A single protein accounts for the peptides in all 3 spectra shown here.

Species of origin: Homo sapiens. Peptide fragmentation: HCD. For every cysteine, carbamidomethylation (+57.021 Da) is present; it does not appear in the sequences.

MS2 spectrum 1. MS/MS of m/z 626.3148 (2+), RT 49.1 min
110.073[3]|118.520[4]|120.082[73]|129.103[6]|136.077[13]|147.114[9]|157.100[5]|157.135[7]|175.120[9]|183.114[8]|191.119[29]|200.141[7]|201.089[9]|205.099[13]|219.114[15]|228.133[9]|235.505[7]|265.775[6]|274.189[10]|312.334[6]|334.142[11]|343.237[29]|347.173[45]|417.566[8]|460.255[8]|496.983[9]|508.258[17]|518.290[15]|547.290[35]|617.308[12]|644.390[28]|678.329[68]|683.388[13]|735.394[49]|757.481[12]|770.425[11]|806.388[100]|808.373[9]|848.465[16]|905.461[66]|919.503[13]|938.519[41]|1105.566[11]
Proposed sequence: FAQVQMSGEVR
Estimated confidence: very high, 99%
Ions assigned: 175.120 is y1, 274.189 is y2, 460.255 is y4, 547.290 is y5, 678.329 is y6, 806.388 is y7, 905.461 is y8, 219.114 is b2, 347.173 is b3, 508.258 is y9-H2O 2+, 191.119 is a2, 617.308 is precursor-H2O 2+, 120.082 is imm. F

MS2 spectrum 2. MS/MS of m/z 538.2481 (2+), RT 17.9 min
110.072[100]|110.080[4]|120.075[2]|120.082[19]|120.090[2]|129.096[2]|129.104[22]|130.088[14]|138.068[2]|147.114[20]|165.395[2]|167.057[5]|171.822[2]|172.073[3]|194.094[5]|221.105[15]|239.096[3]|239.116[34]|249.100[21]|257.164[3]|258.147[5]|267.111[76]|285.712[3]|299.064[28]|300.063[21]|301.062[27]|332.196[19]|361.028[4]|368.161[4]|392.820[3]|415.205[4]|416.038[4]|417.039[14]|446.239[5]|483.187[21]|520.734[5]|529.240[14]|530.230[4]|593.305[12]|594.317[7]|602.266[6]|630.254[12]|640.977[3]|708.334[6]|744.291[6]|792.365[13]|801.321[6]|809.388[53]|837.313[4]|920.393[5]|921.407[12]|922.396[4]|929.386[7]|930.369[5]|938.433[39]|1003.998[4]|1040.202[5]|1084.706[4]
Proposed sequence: HETDFNGQK
Estimated confidence: very high, 99%
Ions assigned: 147.114 is y1, 332.196 is y3, 446.239 is y4, 593.305 is y5, 708.334 is y6, 809.388 is y7, 938.433 is y8, 267.111 is b2, 368.161 is b3, 483.187 is b4, 630.254 is b5, 744.291 is b6, 801.321 is b7, 929.386 is b8, 129.104 is y1-H2O, 130.088 is y1-NH3, 257.164 is y2-H2O, 258.147 is y2-NH3, 792.365 is y7-NH3, 921.407 is y8-NH3, 249.100 is b2-H2O, 239.116 is a2, 602.266 is a5, 529.240 is precursor-H2O 2+, 172.073 is int. NG, 110.072 is imm. H, 120.082 is imm. F

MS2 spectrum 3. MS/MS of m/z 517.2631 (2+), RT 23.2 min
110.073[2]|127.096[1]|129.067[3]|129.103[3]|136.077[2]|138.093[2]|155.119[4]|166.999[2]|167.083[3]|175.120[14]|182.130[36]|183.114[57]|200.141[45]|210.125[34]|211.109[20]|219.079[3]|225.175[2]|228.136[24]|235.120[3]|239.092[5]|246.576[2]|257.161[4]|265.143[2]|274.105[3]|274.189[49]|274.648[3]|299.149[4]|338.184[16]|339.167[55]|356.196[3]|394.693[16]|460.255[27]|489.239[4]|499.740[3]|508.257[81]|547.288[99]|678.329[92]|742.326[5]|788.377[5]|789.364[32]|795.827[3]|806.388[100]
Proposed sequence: QVQMSGEVR
Estimated confidence: very high, 99%
Ions assigned: 175.120 is y1, 274.189 is y2, 460.255 is y4, 547.288 is y5, 678.329 is y6, 806.388 is y7, 228.136 is b2, 356.196 is b3, 257.161 is y2-NH3, 265.143 is y5-H2O 2+, 788.377 is y7-H2O, 789.364 is y7-NH3, 394.693 is y7-H2O 2+, 210.125 is b2-H2O, 211.109 is b2-NH3, 338.184 is b3-H2O, 339.167 is b3-NH3, 742.326 is b7-H2O, 200.141 is a2, 508.257 is precursor-H2O 2+, 219.079 is int. MS, 274.105 is int. SGE

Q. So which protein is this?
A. Calcipressin-3 (RCAN3, Q9UKA8).

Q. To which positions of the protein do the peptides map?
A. HETDFNGQK (108-116), FAQVQMSGEVR (121-131), QVQMSGEVR (123-131).

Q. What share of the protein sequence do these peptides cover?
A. The protein has 241 residues and they cover 20 of them (8%).